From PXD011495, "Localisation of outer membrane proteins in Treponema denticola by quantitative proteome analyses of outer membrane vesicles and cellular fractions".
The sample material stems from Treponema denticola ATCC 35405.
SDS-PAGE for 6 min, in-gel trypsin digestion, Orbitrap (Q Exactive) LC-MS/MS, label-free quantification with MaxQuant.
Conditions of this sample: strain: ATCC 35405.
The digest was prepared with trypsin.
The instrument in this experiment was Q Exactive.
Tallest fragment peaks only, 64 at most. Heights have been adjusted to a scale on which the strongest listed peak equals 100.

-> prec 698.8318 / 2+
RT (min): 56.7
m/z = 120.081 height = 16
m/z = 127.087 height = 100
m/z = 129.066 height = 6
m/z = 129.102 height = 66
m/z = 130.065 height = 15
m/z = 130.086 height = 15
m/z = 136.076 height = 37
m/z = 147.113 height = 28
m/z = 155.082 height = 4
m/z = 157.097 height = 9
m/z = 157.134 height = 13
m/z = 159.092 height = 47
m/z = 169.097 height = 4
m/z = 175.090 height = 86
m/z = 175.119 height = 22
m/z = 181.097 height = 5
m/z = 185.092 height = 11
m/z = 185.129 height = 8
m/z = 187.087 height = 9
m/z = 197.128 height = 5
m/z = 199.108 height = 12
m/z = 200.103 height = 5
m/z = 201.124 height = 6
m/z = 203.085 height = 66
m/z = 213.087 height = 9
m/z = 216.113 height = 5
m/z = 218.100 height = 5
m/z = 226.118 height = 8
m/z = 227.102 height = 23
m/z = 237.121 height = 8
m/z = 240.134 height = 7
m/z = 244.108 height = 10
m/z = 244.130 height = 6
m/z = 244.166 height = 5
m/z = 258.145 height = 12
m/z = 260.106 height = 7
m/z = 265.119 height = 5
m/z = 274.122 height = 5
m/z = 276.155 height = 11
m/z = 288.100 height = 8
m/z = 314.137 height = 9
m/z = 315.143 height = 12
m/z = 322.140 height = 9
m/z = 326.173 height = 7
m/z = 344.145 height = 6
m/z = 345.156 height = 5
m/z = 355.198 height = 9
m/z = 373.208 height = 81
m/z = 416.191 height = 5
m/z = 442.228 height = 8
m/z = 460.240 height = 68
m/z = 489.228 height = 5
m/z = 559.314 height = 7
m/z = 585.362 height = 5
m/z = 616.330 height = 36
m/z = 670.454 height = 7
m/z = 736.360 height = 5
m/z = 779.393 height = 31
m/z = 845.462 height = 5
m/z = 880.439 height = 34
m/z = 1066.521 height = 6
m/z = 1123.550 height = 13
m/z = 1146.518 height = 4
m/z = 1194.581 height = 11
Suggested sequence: AMAGWTYGVSPEK (confidence 99%)
Elemental formula: C63H93N15O19S | Theoretical neutral mass: 1395.6493 Da | Mass error: -0.2 ppm | Matched intensity: 74% | Cleavages seen: 11 of 12
What each peak is:
mz,ion
129.066,int. AG
129.102,y1-H2O
130.086,y1-NH3
136.076,immonium Y
147.113,y1
157.097,int. GV
159.092,immonium W
175.090,a2
185.092,int. SP
199.108,int. PE-CO
203.085,b2
216.113,int. GW-CO
226.118,int. GVS-H2O
227.102,int. PE
237.121,int. TY-CO
244.108,int. GW
244.130,int. GVS
258.145,y2-H2O
260.106,int. MAG
265.119,int. TY
274.122,b3
276.155,y2
314.137,int. SPE
315.143,int. AGW
322.140,int. TYG
345.156,int. GWT
355.198,y3-H2O
373.208,y3
416.191,int. AGWT
442.228,y4-H2O
460.240,y4
559.314,y5
616.330,y6
779.393,y7
880.439,y8
1066.521,y9
1123.550,y10
1194.581,y11